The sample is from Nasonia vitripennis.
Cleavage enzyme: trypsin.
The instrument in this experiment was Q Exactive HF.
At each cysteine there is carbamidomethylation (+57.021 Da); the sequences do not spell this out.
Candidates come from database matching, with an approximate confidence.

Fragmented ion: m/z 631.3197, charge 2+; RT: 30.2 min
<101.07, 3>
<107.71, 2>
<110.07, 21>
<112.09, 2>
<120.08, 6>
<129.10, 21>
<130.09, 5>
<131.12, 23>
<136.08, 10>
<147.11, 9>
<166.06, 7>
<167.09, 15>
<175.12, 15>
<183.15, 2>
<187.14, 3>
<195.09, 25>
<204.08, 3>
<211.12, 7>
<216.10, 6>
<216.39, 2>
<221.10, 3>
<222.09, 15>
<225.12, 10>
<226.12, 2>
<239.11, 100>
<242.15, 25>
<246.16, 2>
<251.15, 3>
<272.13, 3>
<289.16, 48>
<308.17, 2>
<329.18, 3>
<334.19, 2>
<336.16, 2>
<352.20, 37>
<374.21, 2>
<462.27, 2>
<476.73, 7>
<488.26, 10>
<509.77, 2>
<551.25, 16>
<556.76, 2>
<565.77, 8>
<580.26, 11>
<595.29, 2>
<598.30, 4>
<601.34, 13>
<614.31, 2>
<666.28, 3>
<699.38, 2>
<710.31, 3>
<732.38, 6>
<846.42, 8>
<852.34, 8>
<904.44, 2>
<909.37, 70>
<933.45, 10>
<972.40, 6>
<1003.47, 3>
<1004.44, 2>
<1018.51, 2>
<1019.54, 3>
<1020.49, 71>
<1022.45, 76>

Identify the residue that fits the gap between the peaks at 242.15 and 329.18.
The interval measures 87.03 and matches serine (S), residue mass 87.03.

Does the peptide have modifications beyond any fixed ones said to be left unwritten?
Nope.

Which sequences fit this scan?
1) IQSSNMLNQAR	99%

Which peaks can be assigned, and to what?
101.07  immonium Q
112.09  immonium R-NH3
175.12  y1
225.12  b2-NH3
242.15  b2
246.16  y2
329.18  b3
374.21  y3
488.26  y4
565.77  y10-H2O++
601.34  y5
732.38  y6
846.42  y7
933.45  y8
1003.47  y9-NH3
1020.49  y9

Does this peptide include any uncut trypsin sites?
None were missed.